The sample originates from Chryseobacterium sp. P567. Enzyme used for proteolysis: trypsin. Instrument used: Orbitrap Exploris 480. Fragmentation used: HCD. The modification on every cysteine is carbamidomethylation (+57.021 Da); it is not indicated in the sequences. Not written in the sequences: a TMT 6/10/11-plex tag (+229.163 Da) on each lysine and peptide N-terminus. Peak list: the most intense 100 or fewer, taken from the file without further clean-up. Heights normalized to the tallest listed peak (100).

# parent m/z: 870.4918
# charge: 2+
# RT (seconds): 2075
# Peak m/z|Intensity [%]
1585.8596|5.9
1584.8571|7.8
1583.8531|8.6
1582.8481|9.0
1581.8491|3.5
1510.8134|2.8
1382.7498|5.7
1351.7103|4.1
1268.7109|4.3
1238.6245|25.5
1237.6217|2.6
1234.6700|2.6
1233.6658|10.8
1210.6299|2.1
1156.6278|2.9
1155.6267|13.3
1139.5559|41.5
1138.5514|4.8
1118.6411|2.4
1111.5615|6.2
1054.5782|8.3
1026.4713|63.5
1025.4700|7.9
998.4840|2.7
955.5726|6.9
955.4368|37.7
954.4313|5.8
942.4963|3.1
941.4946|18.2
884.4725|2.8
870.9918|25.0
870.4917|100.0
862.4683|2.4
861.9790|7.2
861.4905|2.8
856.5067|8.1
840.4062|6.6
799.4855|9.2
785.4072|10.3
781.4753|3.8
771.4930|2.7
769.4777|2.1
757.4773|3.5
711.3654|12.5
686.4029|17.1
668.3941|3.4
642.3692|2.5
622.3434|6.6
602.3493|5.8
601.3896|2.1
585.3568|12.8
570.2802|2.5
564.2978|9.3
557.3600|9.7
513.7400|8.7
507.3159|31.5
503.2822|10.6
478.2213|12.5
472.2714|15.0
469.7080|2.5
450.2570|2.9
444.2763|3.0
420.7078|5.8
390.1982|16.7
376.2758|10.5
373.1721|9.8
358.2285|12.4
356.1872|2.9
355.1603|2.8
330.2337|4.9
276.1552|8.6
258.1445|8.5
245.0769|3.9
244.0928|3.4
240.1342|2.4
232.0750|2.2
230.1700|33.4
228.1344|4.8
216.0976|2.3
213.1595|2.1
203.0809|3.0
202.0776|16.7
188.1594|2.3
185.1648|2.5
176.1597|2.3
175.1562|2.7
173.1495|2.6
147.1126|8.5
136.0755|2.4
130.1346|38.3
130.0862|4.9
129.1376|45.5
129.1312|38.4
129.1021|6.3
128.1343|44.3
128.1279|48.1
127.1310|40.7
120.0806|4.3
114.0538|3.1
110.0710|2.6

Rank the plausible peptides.
  QNITIGVYDMK 99%

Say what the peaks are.
reporter ion = 127.1310; reporter ion = 128.1279; reporter ion = 128.1343; reporter ion = 129.1312; reporter ion = 129.1376; reporter ion = 130.1346; imm(Y) = 136.0755; intact tag = 230.1700; a1 = 330.2337; b1 = 358.2285; y1 = 376.2758; a2 = 444.2763; b2 = 472.2714; y2 = 507.3159; a3 = 557.3600; b3 = 585.3568; y3 = 622.3434; b4-H2O = 668.3941; b4 = 686.4029; a5 = 771.4930; b5-H2O = 781.4753; y4 = 785.4072; b5 = 799.4855; b6 = 856.5067; p-H2O(2+) = 861.4905; p-NH3(2+) = 861.9790; p(2+) = 870.4917; p(2+)+i = 870.9918; y5 = 884.4725; y6 = 941.4946; y6+i = 942.4963; b7 = 955.5726; y7 = 1054.5782; b8 = 1118.6411; y8 = 1155.6267; y8+i = 1156.6278; b9 = 1233.6658; b9+i = 1234.6700; y9 = 1268.7109; y10 = 1382.7498

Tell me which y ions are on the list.
y1, y2, y3, y4, y5, y6, y7, y8, y9 and y10.

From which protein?
Cytochrome c oxidase accessory protein CcoG (ccoG, A0AAD0YWJ2, Chryseobacterium indologenes), residues 455 to 465 (shared; other genes: 3).

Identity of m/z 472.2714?
The peak at m/z 472.2714 is b2: the first 2 residues (QN), charge 1+.